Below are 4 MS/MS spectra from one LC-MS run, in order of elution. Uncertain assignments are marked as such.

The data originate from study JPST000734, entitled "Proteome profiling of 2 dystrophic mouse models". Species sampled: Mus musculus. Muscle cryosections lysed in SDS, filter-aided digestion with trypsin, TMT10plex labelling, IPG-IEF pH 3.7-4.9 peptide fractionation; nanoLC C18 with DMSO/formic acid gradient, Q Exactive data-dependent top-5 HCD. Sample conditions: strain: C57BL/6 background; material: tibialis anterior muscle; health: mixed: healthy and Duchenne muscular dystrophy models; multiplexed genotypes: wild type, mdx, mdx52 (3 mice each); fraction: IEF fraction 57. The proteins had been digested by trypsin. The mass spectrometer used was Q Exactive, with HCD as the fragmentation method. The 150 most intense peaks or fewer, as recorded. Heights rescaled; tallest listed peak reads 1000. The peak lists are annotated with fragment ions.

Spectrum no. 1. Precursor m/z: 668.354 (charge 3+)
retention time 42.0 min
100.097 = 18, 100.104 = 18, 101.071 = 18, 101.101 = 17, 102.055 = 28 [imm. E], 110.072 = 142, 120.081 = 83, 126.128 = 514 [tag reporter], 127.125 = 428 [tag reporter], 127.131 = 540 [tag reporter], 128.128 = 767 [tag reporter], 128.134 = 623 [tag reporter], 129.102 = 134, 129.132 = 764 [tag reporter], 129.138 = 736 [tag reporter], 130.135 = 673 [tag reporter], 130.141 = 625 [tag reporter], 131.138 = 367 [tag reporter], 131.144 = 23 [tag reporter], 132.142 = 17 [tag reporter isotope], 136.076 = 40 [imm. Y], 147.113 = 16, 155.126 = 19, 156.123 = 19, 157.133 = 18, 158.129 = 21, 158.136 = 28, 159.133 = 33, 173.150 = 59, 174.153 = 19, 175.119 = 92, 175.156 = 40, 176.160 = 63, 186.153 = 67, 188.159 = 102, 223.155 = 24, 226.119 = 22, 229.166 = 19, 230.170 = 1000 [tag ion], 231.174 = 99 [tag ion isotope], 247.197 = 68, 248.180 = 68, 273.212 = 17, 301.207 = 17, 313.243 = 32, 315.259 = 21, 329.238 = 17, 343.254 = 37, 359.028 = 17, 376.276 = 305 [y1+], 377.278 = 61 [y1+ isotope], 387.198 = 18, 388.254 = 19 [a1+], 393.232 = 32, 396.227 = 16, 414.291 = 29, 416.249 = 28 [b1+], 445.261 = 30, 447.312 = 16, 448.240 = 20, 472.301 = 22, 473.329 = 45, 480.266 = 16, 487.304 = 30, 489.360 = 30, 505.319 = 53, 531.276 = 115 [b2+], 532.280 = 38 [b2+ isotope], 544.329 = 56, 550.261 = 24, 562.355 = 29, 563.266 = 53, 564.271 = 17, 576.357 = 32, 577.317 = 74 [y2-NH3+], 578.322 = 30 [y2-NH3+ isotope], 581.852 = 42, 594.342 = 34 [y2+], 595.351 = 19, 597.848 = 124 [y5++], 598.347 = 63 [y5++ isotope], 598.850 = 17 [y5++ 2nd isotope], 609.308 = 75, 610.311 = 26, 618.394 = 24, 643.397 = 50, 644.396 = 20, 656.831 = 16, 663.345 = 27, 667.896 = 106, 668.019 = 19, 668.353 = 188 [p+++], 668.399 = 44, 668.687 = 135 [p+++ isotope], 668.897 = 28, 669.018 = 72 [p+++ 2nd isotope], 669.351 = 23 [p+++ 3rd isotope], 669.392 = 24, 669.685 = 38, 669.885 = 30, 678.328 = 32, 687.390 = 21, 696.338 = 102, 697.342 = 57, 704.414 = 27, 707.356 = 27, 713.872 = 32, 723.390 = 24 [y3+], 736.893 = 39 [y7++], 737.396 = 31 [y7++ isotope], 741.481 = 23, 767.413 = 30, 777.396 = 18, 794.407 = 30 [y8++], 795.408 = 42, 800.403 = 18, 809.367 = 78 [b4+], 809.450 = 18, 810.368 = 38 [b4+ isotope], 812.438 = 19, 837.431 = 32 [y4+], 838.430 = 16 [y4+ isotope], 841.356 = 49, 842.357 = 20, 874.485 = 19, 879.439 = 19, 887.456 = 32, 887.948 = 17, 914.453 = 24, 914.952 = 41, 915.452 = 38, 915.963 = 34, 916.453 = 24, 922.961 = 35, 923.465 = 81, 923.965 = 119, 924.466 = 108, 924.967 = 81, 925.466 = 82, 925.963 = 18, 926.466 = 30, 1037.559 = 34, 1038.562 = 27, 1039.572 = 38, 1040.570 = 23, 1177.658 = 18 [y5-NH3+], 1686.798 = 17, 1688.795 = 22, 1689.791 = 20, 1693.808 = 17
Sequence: (tmt)-WDYDK(tmt)NEW(diox)K(tmt)
Estimated probability: 90%
Modified residues: a TMT 6/10/11-plex tag on the N-terminus, a TMT 6/10/11-plex tag on K5, dioxidation on W8 and a TMT 6/10/11-plex tag on K9
Monoisotopic mass: 2002.0405 Da
Source protein: Cytochrome c oxidase subunit 4 isoform 1, mitochondrial (Cox4i1, P19783)
Taxon: Mus musculus

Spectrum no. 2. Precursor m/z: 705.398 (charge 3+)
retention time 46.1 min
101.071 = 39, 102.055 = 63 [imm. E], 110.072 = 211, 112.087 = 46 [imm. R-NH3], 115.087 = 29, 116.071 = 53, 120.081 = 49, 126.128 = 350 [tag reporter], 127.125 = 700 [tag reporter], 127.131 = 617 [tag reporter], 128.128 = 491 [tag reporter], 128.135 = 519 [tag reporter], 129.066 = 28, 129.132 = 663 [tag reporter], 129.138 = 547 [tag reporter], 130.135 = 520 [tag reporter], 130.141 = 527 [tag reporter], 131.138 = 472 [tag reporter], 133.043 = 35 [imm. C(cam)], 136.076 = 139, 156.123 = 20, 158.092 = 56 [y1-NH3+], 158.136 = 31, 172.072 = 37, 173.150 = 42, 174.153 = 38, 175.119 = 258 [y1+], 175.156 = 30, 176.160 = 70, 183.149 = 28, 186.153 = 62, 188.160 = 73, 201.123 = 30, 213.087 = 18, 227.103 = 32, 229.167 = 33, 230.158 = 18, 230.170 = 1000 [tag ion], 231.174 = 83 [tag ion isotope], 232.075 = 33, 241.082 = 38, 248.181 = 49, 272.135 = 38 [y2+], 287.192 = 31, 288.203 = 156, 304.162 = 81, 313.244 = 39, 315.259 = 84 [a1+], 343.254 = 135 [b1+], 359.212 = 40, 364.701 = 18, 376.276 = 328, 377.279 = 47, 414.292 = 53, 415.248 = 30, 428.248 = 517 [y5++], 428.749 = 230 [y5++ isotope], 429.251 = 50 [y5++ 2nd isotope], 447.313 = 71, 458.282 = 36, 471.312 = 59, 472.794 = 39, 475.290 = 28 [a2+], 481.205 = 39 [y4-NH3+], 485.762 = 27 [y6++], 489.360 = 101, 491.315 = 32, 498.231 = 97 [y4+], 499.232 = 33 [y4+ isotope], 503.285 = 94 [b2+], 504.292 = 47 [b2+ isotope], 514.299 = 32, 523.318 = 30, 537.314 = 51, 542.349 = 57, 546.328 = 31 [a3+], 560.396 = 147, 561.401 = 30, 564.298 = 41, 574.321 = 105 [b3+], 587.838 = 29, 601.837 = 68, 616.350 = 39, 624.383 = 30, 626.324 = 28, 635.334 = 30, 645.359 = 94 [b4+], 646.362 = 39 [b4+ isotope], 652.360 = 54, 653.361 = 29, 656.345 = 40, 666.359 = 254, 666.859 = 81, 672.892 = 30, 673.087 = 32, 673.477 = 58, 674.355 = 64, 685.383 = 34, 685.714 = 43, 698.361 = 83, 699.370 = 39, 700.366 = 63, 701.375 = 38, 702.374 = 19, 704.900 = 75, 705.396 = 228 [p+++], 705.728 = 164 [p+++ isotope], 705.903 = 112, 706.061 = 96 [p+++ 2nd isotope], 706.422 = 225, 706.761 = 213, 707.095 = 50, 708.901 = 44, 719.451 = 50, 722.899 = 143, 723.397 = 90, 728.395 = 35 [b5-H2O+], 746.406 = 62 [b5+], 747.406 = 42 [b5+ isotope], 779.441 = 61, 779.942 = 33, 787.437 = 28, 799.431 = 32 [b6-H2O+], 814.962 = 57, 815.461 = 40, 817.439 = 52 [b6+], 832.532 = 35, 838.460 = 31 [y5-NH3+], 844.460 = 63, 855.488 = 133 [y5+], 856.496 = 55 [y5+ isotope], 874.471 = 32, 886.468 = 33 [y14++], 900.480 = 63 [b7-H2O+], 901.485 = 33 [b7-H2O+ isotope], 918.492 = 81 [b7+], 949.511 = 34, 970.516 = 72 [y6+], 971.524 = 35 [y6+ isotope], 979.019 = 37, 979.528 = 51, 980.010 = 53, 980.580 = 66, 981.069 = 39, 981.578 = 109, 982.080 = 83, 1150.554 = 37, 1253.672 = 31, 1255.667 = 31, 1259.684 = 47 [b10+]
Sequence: (tmt)-LC(cam)AATATILDK(tmt)PED(-h2o)R
Estimated probability: 85%
Lower-ranked matches: other - 15%
Modified residues: a TMT 6/10/11-plex tag on the N-terminus, carbamidomethylation on C2, a TMT 6/10/11-plex tag on K11 and dehydration on D14
Monoisotopic mass: 2113.1607 Da
Source protein: D-dopachrome decarboxylase (Ddt, O35215)
Taxon: Mus musculus

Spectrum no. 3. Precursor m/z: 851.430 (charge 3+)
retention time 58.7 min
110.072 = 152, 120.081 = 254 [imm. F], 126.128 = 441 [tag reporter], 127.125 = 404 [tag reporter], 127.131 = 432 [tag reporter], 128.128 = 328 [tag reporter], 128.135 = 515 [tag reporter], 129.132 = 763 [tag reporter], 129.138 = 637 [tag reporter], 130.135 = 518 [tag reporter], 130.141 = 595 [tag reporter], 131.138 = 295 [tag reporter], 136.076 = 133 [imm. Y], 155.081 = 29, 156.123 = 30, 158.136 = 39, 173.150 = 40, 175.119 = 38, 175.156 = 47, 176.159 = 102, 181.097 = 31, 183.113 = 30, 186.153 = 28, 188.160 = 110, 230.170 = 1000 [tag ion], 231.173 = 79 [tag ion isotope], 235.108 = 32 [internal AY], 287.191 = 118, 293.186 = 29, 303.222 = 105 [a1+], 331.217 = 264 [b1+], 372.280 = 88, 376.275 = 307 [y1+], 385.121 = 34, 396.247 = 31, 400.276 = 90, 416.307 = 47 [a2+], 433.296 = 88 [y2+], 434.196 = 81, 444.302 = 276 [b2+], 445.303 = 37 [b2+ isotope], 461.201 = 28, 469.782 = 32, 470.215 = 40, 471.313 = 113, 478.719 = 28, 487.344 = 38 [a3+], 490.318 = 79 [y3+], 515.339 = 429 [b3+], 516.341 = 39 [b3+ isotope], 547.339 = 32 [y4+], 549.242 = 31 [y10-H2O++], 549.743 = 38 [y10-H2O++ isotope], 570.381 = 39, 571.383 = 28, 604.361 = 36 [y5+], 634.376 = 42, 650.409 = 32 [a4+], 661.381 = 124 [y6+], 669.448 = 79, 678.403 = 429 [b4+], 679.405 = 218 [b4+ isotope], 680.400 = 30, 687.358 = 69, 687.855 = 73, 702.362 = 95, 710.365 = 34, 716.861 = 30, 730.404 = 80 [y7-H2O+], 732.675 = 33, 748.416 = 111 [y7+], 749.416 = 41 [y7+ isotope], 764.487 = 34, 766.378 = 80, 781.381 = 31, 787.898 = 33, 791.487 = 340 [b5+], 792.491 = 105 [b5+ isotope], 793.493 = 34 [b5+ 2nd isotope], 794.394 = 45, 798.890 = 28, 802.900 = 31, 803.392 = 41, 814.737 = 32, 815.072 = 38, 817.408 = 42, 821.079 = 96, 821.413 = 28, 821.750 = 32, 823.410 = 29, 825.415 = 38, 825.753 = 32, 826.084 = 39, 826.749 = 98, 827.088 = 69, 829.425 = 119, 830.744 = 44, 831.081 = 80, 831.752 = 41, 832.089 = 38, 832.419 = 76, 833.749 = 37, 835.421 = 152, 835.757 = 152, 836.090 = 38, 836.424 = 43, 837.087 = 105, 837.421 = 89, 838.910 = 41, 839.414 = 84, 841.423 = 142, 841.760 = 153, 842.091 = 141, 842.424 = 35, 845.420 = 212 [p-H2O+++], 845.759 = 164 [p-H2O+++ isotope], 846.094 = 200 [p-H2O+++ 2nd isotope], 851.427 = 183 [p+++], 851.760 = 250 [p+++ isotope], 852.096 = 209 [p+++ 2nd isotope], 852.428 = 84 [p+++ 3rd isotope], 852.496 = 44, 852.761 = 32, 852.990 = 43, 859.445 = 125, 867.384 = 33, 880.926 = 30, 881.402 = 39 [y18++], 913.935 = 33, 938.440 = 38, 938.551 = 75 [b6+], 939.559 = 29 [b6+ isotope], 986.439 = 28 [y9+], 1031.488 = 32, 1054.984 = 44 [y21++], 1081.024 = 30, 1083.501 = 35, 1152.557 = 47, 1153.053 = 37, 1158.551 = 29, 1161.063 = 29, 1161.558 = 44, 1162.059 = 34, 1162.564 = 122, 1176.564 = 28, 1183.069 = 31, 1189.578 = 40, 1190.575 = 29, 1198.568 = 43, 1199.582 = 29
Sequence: (tmt)-TLAYLFSGAAAAAEAESGGGGGK(tmt) + a calcium ion in place of two protons (+37.947 Da) (site open)
Estimated probability: 90%
Source protein: Myosin-1 (Myh1, Q5SX40)
Taxon: Mus musculus

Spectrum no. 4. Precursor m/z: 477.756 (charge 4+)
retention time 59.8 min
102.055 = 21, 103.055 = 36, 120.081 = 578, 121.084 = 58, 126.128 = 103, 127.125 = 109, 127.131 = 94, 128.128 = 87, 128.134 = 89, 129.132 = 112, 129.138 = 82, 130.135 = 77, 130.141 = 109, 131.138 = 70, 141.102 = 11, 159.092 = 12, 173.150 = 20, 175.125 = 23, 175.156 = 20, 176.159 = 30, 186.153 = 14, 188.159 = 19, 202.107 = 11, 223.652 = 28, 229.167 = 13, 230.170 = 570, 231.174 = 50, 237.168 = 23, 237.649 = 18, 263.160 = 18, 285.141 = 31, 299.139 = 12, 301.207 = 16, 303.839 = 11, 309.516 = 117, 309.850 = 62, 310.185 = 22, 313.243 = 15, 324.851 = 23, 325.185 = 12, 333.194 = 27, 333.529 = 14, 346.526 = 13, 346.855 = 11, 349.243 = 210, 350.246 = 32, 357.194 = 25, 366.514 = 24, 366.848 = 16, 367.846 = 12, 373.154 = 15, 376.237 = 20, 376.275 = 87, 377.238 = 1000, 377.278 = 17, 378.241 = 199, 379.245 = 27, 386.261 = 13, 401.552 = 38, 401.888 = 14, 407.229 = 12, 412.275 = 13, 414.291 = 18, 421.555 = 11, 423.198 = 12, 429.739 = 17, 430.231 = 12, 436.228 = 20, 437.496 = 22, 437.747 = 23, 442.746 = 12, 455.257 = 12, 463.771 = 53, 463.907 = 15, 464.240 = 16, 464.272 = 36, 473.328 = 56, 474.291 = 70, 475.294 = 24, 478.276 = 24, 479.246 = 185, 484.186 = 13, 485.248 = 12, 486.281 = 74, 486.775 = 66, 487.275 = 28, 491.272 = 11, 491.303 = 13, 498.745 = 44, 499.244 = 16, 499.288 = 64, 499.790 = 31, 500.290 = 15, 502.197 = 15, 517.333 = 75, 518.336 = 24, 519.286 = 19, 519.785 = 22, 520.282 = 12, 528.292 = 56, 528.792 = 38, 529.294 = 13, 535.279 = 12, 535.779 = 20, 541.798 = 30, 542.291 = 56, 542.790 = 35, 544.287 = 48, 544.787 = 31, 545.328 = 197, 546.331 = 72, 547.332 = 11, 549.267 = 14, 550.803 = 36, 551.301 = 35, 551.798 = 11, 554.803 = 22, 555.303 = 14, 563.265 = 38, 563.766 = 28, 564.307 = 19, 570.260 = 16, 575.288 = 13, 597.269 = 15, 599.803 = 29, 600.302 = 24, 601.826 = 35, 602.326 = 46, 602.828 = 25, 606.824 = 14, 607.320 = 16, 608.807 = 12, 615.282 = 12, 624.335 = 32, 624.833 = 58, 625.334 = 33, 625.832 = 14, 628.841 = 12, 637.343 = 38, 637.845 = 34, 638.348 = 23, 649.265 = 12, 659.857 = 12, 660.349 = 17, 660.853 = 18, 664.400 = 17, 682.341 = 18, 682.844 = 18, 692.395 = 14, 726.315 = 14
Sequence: unknown